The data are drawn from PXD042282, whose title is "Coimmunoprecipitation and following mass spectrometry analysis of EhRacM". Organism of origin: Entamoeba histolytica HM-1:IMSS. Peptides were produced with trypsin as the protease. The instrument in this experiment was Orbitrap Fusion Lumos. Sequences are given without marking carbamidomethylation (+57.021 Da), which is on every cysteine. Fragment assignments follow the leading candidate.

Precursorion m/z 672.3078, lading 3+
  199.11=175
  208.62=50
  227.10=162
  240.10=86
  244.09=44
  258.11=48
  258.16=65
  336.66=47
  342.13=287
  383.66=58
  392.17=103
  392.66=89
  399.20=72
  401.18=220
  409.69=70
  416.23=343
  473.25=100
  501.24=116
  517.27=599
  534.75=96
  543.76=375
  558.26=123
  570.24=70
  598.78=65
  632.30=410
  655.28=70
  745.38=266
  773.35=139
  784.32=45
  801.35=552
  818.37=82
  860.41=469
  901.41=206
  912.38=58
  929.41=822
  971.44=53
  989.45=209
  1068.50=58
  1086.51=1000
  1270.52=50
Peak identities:
  416.23 y4
  208.62 y4^2
  517.27 y5 +T
  632.30 y6 +D
  745.38 y7 +L
  860.41 y8 +D
  989.45 y9 +E
  1086.51 y10 +P
  543.76 y10^2
  258.16 b2 +TR
  501.24 b4 +NE
  558.26 b5 +G
  336.66 b6^2 +N
  801.35 b7 +E
  401.18 b7^2
  929.41 b8 +Q
  1270.52 b11 +PED
  399.20 y4-NH3
  971.44 y9-H2O
  1068.50 y10-H2O
  534.75 y10-H2O^2
  598.78 y11-H2O^2
  655.28 b6-NH3
  784.32 b7-NH3
  392.17 b7-H2O^2
  392.66 b7-NH3^2
  912.38 b8-NH3
  473.25 a4
  773.35 a7
  901.41 a8
  199.11 int. TP
  227.10 int. PE
  240.10 int. EQ-H2O
  244.09 int. NE
  258.11 int. EQ
  342.13 int. PED
  570.24 int. PEDLD
What it could be: {"TRNEGNEQPEDLDTPGSR": "almost certain, 99%"}
Theoretical neutral mass: 2013.8988 Da
Explained intensity: 97%
Residues the ladder does not order: T1-R2, N3-E4, P15-R18